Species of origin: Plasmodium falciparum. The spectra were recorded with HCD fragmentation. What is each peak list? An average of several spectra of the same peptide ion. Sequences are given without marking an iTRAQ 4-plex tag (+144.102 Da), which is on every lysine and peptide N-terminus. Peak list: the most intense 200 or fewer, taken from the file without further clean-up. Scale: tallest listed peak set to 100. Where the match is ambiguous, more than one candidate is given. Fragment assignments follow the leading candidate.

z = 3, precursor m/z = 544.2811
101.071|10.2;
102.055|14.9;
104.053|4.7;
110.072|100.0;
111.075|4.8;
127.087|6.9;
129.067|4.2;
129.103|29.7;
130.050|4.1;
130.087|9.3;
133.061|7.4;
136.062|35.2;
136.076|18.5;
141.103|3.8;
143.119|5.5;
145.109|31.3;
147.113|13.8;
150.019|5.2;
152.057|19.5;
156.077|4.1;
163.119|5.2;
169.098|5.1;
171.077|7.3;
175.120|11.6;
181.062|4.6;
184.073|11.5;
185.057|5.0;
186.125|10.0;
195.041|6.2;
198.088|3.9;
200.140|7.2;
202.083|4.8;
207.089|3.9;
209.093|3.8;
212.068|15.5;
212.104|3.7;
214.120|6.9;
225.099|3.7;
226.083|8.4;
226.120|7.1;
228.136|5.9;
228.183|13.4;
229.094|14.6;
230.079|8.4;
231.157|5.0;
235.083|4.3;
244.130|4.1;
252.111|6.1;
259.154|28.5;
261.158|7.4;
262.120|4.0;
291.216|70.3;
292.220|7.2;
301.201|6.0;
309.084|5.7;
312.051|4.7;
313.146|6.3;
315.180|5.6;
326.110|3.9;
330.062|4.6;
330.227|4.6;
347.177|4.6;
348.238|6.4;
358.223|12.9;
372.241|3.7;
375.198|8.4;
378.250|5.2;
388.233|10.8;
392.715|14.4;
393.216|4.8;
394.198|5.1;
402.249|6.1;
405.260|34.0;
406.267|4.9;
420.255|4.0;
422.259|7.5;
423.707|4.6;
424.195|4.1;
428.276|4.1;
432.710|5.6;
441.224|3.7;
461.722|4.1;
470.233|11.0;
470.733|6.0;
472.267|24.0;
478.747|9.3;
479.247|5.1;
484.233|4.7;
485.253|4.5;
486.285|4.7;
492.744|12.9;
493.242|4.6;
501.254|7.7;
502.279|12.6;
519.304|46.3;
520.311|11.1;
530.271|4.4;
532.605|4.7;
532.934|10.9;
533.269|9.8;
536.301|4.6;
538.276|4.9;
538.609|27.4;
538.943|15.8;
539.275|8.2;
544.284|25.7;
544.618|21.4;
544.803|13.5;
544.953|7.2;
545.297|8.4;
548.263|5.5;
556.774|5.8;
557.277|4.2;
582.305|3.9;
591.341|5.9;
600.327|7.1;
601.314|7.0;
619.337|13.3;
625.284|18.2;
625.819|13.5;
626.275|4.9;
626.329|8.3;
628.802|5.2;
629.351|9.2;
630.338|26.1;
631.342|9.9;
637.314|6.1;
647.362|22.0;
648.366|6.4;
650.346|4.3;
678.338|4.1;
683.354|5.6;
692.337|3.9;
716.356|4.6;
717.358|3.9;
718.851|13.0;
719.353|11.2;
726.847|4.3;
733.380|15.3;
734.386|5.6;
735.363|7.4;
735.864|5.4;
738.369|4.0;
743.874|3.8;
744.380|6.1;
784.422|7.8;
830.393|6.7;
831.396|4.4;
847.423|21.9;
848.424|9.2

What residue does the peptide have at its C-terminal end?
Lysine, symbol K.

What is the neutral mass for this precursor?
1629.821 Da [(m/z − 1.00728) × 3].

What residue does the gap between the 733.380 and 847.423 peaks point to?
The spacing of 114.043 matches asparagine (N), whose residue mass is 114.043.

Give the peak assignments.
- 110.072: imm(H)
- 291.216: y1
- 519.304: y3
- 405.260: y2
- 145.109: whole tag
- 259.154: b1
- 538.609: parent-NH3+++
- 630.338: y4-NH3
- 544.284: parent+++
- 472.267: b3
- 647.362: y4
- 847.423: b6
- 544.618: parent+++ isotope
- 538.943: parent-NH3+++ isotope
- 733.380: b5
- 229.094: internal NN
- 392.715: y5++
- 619.337: b4
- 492.744: b7++
- 358.223: b2
- 502.279: y3-NH3
- 520.311: y3 isotope
- 388.233: y2-NH3
- 101.071: imm(Q)
- 186.125: internal VN-CO
- 631.342: y4-NH3 isotope
- 848.424: b6 isotope
- 629.351: y4-H2O
- 539.275: parent-NH3+++ 2nd isotope
- 784.422: y5
- 544.953: parent+++ 2nd isotope
- 292.220: y1 isotope
- 214.120: internal VN
- 830.393: b6-NH3
- 648.366: y4 isotope
- 252.111: internal NH
- 637.314: y9++
- 591.341: a4
- 556.774: b8++
- 734.386: b5 isotope
- 548.263: b8-NH3++
- 628.802: y9-NH3++
- 231.157: a1
- 538.276: parent-H2O+++
- 406.267: y2 isotope
- 111.075: imm(H) isotope
- 393.216: y5++ isotope
- 484.233: b7-NH3++
- 330.227: a2
- 716.356: b5-NH3
- 493.242: b7++ isotope
- 831.396: b6-NH3 isotope
- 557.277: b8++ isotope
- 678.338: y10-NH3++
- 262.120: internal NF
- 717.358: b5-NH3 isotope
- 441.224: y6-NH3++

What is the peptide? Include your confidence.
{"NVNFNNHQNNK": "99%"}

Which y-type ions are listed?
y1, y2, y3, y4, y5 and y9.

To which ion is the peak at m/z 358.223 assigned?
At m/z 358.223 the ion is b2, which denotes the first 2 residues (NV), charge 1+.